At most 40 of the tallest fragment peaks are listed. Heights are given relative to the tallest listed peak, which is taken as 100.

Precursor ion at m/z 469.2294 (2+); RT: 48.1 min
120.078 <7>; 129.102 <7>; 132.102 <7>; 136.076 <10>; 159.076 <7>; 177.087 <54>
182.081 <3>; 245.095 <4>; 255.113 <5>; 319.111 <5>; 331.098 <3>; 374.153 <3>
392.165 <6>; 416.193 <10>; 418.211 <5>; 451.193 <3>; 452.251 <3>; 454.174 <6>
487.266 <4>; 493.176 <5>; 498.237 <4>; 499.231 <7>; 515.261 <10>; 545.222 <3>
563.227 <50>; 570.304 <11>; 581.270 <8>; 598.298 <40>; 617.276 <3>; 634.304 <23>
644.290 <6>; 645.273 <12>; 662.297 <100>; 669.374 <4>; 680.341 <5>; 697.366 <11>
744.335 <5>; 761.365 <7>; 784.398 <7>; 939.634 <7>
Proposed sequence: M[Oxidation]PFGNVVSA (prob. 99%)
Mods: oxidation on M1
Elemental formula: C41H64N10O13S
Precursor error: +7.2 ppm
Taxon: Homo sapiens
Observed mass: 936.444 Da
Peaks accounted for:
177.087	y2
245.095	b2
392.165	b3
563.227	b5
662.297	b6
761.365	b7
159.076	y2-H2O
374.153	b3-H2O
499.231	b5-CH4SO
545.222	b5-H2O
598.298	b6-CH4SO
644.290	b6-H2O
645.273	b6-NH3
697.366	b7-CH4SO
744.335	b7-NH3
784.398	b8-CH4SO
634.304	a6
416.193	internal-PFGN
418.211	internal-FGNV
515.261	internal-PFGNV

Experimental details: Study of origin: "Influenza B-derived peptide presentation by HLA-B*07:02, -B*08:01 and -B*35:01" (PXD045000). Biological source: Homo sapiens. Conditions of this sample: strain: C1R.B*35:01; material: B-lymphoblastoid cells; genotype: transfected with HLA-B*35:01; treatment: uninfected; extract: HLA class I peptides immunopurified with W6/32 antibody; fraction: pool 9. Proteolytic digestion was not part of the sample preparation. Instrument = Q Exactive.